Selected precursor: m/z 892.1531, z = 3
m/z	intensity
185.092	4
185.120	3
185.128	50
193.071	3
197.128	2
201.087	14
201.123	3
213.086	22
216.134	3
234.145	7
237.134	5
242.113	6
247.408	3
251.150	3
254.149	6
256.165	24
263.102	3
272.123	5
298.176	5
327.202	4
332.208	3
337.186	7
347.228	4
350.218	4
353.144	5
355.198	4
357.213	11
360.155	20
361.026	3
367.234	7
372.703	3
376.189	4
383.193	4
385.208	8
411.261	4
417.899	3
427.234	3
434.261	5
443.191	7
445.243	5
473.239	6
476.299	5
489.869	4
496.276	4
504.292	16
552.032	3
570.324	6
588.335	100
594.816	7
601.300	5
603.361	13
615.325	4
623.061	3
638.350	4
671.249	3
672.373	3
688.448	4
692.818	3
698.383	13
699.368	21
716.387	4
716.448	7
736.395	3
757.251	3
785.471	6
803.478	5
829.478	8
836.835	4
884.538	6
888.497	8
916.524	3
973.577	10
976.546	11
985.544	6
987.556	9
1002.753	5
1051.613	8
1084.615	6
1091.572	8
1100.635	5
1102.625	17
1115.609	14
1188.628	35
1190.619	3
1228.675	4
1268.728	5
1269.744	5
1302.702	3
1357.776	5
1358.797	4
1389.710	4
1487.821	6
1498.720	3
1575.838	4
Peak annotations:
- 588.335: y6
- 185.128: b2
- 1188.628: y11
- 256.165: b3
- 213.086: internal-PD
- 699.368: y7-NH3
- 360.155: internal-PDF
- 504.292: internal-PGVLH
- 201.087: internal-AE
- 603.361: internal-PGVLHV
- 698.383: y7-H2O
- 357.213: a4
- 976.546: y9
- 987.556: b10
- 385.208: b4
- 1091.572: y10
- 829.478: y8
- 888.497: b9
- 594.816: y11(2+)
- 367.234: internal-PGVL
- 234.145: y2
- 570.324: y6-H2O
- 254.149: internal-PGV
- 242.113: internal-PGS
- 473.239: internal-PDFI
- 434.261: y4
- 601.300: internal-PDFIQ
- 272.123: internal-AAE
- 237.134: internal-HV
- 1100.635: b11
- 1268.728: b13-H2O
- 1357.776: b14
- 716.387: y7
- 383.193: internal-EPGV
- 638.350: b7
- 355.198: internal-PGSL
- 350.218: internal-VLH
- 185.092: internal-PD-CO
- 347.228: y3
- 376.189: internal-DFI
- 251.150: internal-LH
- 216.134: y2-H2O
- 201.123: internal-LS
- 263.102: internal-DF
Proposed peptides:
#1 IAAEPGVLHVLSVAEPDFIQPGSLSK, 0.99
Elemental formula: C122H196N30O37
Calculated mass: 2673.4378 Da
Mass error: -0.1 ppm
Bond coverage: 17 of 25
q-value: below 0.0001

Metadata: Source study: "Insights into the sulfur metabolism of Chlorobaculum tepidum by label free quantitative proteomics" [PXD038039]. Origin (species): Chlorobaculum tepidum TLS. Experimental condition: material: whole cell lysate; time: 40 hours post incubation. Protein digestion was performed with trypsin. The fragmentation method was HCD.